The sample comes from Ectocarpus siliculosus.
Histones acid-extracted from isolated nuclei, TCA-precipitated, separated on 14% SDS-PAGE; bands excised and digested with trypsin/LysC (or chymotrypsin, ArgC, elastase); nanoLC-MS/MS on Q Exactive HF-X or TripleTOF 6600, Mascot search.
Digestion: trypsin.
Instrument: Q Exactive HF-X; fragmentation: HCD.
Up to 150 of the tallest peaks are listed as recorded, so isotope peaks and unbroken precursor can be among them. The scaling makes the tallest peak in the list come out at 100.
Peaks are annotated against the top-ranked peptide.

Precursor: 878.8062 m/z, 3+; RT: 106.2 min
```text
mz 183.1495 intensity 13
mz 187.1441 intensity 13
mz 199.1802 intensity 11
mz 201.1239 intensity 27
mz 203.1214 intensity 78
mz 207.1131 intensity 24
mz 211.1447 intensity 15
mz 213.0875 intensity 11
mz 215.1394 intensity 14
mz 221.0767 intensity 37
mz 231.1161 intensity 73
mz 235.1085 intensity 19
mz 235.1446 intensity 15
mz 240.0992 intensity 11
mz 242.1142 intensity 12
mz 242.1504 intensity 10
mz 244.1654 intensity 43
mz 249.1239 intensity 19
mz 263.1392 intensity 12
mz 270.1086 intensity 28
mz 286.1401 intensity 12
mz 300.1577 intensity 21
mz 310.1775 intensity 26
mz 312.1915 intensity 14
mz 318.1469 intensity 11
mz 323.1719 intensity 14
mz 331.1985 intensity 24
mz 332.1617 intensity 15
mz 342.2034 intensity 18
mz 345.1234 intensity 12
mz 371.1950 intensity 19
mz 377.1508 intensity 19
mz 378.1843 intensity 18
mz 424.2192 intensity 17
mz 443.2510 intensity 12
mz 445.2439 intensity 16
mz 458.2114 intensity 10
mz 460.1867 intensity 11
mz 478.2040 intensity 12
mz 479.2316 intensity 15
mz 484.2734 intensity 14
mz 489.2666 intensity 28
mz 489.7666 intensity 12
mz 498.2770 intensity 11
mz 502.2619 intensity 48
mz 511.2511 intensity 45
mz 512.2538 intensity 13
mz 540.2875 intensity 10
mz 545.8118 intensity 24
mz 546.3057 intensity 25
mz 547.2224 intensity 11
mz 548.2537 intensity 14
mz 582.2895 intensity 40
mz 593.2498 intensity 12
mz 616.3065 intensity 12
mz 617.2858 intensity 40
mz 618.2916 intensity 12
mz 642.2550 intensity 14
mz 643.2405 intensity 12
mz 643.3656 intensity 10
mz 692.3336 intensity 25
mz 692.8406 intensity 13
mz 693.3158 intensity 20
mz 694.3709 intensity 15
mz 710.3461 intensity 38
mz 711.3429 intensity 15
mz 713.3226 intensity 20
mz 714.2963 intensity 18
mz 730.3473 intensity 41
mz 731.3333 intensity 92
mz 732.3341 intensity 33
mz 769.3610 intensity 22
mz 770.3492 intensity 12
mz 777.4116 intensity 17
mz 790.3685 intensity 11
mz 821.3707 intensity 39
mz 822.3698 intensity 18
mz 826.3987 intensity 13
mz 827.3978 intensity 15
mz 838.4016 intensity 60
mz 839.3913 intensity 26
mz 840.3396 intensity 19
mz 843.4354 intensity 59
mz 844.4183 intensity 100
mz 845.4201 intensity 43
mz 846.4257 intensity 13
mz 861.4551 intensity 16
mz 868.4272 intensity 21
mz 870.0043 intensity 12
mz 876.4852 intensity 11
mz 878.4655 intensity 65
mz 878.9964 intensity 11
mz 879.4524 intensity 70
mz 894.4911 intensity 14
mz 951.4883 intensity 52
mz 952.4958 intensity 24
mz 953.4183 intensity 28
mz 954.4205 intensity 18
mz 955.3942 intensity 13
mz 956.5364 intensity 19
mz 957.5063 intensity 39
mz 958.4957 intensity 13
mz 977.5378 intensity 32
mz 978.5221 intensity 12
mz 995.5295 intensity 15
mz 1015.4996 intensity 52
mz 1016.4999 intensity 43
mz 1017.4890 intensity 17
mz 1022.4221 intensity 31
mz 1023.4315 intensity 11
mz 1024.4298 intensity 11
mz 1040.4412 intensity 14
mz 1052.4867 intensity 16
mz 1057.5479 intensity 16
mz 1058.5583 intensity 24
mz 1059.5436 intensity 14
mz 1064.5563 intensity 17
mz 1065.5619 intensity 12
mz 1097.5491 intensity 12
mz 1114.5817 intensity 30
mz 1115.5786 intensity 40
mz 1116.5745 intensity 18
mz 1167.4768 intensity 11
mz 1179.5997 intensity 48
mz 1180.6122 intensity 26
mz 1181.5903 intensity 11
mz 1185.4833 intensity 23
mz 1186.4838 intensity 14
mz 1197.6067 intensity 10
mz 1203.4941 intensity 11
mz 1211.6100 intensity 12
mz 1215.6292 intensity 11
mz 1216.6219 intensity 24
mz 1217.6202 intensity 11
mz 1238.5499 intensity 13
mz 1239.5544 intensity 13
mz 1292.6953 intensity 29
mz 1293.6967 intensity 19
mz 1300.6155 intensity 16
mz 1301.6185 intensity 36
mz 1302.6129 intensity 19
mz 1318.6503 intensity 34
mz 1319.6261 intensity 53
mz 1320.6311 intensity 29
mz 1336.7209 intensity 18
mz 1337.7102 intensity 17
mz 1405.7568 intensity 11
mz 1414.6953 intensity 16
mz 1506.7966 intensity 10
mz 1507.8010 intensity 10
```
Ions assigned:
m/z 310.18: y2+ +YK
m/z 424.22: y3+ +N
m/z 511.25: y4+ +S
m/z 582.29: y5+ +A
m/z 710.35: y6+ +Q
m/z 838.40: y7+ +Q
m/z 951.49: y8+ +I
m/z 1179.60: y10+ +DL
m/z 1292.70: y11+ +L
m/z 1405.76: y12+ +I
m/z 1506.80: y13+ +T
m/z 235.11: b2+ +AY
m/z 332.16: b3+ +P
m/z 445.24: b4+ +L
m/z 692.33: y6-H2O+
m/z 693.32: y6-NH3+
m/z 821.37: y7-NH3+
m/z 207.11: a2+
m/z 270.11: internal-GPD
m/z 312.19: internal-PLT
m/z 342.20: internal-ILD
m/z 443.25: internal-TILD
m/z 512.25: y4+ 13C
m/z 711.34: y6+ 13C
m/z 822.37: y7-NH3+ 13C
m/z 952.50: y8+ 13C
m/z 1180.61: y10+ 13C
m/z 1293.70: y11+ 13C
m/z 1507.80: y13+ 13C
Call: AYPLTGPDLTVTILDLIQQASNYK
Probability: 0.99
Alternative assignments: n/a
Mods: none | Precursor error: +0.6 ppm | Bonds covered: 14 of 23 | Protein: Ribosomal protein eL8/eL30/eS12/Gadd45 domain-containing protein (Esi_0047_0121, D7G2C5) | Protein's organism: Ectocarpus siliculosus | Neutral mass: 2633.397 Da